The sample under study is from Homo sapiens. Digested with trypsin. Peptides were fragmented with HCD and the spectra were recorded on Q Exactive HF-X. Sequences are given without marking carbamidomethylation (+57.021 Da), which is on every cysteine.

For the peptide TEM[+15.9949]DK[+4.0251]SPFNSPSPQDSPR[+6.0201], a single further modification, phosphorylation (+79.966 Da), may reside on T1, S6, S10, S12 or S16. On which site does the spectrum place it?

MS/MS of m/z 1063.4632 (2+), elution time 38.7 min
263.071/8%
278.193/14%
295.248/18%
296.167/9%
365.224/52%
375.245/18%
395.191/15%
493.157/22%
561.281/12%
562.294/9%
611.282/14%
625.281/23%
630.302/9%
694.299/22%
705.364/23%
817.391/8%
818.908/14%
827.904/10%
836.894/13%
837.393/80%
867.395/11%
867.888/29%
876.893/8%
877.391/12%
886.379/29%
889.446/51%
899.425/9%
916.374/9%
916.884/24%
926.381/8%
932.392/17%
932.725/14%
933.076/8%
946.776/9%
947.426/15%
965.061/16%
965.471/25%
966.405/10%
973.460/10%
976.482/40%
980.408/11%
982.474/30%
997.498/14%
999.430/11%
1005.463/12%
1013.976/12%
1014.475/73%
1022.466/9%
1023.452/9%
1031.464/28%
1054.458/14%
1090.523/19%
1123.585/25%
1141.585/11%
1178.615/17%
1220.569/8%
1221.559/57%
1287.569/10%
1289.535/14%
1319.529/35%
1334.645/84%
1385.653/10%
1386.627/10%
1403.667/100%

For y9 at 976.482, y10 at 1090.523 and y12 at 1334.645, S6 gives a match and placement on S10 gives none. Judged by b4 at 493.157, b5 at 625.281 and y14 2+ at 817.391, the fit is to S6 and not to T1. Fits S6, not S12: y8 at 889.446, y9 at 976.482 and y12 at 1334.645. The residue carrying it is S6: TEM[+15.9949]DK[+4.0251]S[+79.9663]PFNSPSPQDSPR[+6.0201].

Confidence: confident
Peak labels: 278.193 (y2), 365.224 (y3), 705.364 (y6), 889.446 (y8), 976.482 (y9), 1090.523 (y10), 1334.645 (y12), 817.391 (y14 2+), 493.157 (b4), 625.281 (b5), 1220.569 (y11-NH3), 1403.667 (y13-H3PO4), 899.425 (y16-H3PO4 2+), 561.281 (b5-CH4SO), 694.299 (b6-H3PO4), 1014.475 (prec-H3PO4 2+), 1031.464 (prec-CH4SO 2+), 1054.458 (prec-H2O 2+), 263.071 (int M[+15.9949]D), 395.191 (int M[+15.9949]DK[+4.0251])